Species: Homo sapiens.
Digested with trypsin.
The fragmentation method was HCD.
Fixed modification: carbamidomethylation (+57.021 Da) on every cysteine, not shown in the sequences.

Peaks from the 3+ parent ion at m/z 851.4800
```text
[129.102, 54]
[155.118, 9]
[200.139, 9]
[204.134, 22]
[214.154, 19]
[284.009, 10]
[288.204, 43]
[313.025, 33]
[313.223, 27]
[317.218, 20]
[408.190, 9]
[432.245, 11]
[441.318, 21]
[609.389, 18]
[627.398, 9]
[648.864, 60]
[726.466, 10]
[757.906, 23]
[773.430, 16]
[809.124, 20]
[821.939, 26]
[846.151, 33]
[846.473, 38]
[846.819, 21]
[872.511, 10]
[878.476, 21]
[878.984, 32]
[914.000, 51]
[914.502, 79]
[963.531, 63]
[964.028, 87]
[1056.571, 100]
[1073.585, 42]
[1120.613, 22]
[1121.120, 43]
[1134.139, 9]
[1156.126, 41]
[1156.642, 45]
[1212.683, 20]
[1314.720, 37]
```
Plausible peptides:
- KLAKWVAIQSVSAWPEKRGEIR | 0.90
Modifications: none; Elemental formula: C117H190N34O30; Calculated monoisotopic mass: 2551.4387 Da; Matched intensity: 58%; Protein: Cytosolic non-specific dipeptidase (CNDP2, Q96KP4); Protein's organism: Homo sapiens; Neutral mass: 2551.418 Da; Order not fixed by the main ion series: S10-E20, I21-R22
Peak assignments: 288.204 (y2), 313.223 (b3), 441.318 (b4), 609.389 (b5-18), 627.398 (b5), 726.466 (b6), 757.906 (y13^2+), 821.939 (y14^2+), 878.476 (y15^2+), 878.984 (y15^2+ iso1), 914.000 (y16^2+), 914.502 (y16^2+ iso1), 963.531 (y17^2+), 964.028 (y17^2+ iso1), 1056.571 (y18^2+), 1120.613 (y19^2+), 1121.120 (y19^2+ iso1), 1156.126 (y20^2+), 1212.683 (y21^2+)